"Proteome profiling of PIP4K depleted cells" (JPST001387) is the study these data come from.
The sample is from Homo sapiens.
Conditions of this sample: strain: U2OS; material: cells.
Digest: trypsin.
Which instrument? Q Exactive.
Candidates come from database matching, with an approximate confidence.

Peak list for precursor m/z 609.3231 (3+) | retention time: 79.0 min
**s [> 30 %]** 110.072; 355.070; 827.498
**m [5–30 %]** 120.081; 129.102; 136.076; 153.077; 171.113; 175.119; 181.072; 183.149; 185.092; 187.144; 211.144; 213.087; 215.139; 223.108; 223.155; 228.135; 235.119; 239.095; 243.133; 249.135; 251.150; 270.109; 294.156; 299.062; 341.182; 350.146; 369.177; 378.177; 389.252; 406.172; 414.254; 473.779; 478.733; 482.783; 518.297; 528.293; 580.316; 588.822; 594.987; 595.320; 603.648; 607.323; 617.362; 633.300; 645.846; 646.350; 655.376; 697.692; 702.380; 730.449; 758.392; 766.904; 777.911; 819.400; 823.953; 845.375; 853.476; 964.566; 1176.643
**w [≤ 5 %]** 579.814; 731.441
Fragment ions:
  175.119 y1 +R
  389.252 y3 +TL
  518.297 y4 +E
  617.362 y5 +V
  730.449 y6 +I
  827.498 y7 +P
  414.254 y7^2+
  964.566 y8 +H
  482.783 y8^2+
  1176.643 y10 +PD
  588.822 y10^2+
  645.846 y11^2+ +N
  702.380 y12^2+ +I
  766.904 y13^2+ +E
  181.072 b1 +(carb)-H
  294.156 b2 +L
  473.779 y8-18^2+
  579.814 y10-18^2+
  580.316 y10-17^2+
  758.392 y13-17^2+
  633.300 b5-17
  845.375 b7-17
  153.077 a1
  603.648 prec-17^3+
  183.149 internal PI-28
  185.092 internal PD-28
  187.144 internal TL-28
  211.144 internal PI
  213.087 internal PD
  215.139 internal TL
  228.135 internal IN
  235.119 internal HP
  243.133 internal LE
  350.146 internal PDH
  110.072 H immonium
  646.350 y11^2+ iso1
Potential peptides: {"(carb)-HLEINPDHPIVETLR": "fairly high, 90%"}
Theoretical neutral mass: 1824.9482 Da | Precursor error: -0.4 ppm | Cleavages seen: 12 of 14 | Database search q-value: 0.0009 | Protein match: Heat shock protein HSP 90-beta (HSP90AB1, P08238) | Position in protein: 625-639 | Organism: Homo sapiens | Neutral mass: 1824.947 Da